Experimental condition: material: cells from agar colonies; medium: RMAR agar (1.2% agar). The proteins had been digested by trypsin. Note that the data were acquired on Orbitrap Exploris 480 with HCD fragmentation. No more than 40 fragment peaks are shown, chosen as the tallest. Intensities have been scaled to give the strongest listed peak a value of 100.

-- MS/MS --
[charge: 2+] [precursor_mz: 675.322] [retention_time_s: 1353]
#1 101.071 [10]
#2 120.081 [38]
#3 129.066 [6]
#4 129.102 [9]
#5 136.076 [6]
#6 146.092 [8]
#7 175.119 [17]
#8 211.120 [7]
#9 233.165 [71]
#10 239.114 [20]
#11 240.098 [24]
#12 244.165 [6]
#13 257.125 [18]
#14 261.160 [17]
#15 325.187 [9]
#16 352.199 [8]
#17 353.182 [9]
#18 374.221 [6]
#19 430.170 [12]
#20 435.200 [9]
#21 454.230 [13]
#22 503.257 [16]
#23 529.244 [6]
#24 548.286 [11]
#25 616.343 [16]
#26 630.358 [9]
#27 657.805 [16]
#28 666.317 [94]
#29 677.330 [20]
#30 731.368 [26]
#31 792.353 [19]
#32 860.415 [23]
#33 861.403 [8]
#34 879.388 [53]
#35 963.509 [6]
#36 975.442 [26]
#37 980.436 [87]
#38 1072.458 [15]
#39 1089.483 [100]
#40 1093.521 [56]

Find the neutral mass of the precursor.
In daltons, 1348.629, from (m/z − 1.00728) × 2.

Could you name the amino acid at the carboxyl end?
Arginine [R].

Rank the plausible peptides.
1. FINDEDIEQAR - high

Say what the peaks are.
101.071: imm. Q, 120.081: imm. F, 175.119: y1, 233.165: a2, 261.160: b2, 503.257: y4, 616.343: y5, 666.317: prec-H2O++, 731.368: y6, 860.415: y7, 975.442: y8, 1072.458: y9-NH3, 1089.483: y9
Probably co-isolated: QQITSDELMER, charge 2, m/z 675.32; its peaks: 257.125: b2, 435.200: y3, 548.286: y4, 677.330: y5, 792.353: y6, 879.388: y7, 980.436: y8, 1093.521: y9